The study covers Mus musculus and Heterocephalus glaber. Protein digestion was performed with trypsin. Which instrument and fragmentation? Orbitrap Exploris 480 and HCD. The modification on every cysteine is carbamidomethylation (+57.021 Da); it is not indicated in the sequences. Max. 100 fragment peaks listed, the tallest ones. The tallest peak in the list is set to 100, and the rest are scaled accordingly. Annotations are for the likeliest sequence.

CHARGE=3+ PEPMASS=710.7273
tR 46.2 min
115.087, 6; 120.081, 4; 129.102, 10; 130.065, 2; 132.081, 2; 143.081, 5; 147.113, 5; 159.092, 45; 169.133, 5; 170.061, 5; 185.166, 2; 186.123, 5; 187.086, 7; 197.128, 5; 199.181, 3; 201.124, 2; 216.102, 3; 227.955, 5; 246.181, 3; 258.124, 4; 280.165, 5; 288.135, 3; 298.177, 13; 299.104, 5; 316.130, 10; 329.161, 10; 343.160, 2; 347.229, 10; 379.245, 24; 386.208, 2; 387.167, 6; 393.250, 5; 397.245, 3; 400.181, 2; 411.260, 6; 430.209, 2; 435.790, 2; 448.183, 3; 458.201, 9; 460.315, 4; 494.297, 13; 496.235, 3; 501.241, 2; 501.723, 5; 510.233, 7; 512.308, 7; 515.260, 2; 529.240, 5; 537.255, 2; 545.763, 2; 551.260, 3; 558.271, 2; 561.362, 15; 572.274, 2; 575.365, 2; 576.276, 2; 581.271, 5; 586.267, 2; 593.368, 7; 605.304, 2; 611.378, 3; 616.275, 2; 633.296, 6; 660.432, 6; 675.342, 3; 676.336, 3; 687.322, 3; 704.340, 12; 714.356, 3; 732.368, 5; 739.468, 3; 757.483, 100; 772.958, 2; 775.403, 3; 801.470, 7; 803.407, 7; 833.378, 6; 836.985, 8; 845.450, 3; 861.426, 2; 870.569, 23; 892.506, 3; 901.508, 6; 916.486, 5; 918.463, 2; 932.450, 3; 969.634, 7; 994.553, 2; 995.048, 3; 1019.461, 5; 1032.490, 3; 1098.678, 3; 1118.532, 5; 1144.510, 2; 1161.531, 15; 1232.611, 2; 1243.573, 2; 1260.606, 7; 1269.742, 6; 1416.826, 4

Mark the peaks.
y1 at 147.113; y2 at 246.181; y3 at 347.229; y4 at 460.315; y5 at 561.362; y6 at 660.432; y7 at 757.483; y7++ at 379.245; y8 at 870.569; y8++ at 435.790; y9 at 969.634; y10 at 1098.678; y12 at 1269.742; y13 at 1416.826; y14++ at 772.958; y15++ at 801.470; y16++ at 836.985; y17++ at 901.508; y18++ at 994.553; b2 at 143.081; b3 at 329.161; b4 at 458.201; b5 at 529.240; b6 at 586.267; b7 at 714.356; b8 at 861.426; b10 at 1032.490; b11 at 1161.531; b11++ at 581.271; b12 at 1260.606; y1-H2O at 129.102; y7-H2O at 739.468; y17-H2O++ at 892.506; b11-NH3 at 1144.510; b12-NH3 at 1243.573; a2 at 115.087; a4 at 430.209; a6 at 558.271; a12 at 1232.611; int PV-CO at 169.133; int GK at 186.123; int PV at 197.128; int VT at 201.124; int AW at 258.124; int PVT-H2O at 280.165; int WE-CO at 288.135; int PVT at 298.177; int WE at 316.130; int NEV at 343.160; int AWE at 387.167; int GNEV at 400.181; int IPVT at 411.260; int FGNE at 448.183; int PVTIT at 512.308; int PVTITV at 611.378; imm F at 120.081; imm W at 159.092; y18++ isotope at 995.048

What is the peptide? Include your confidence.
AAWEAGKFGNEVIPVTITVK
Match probability: 99%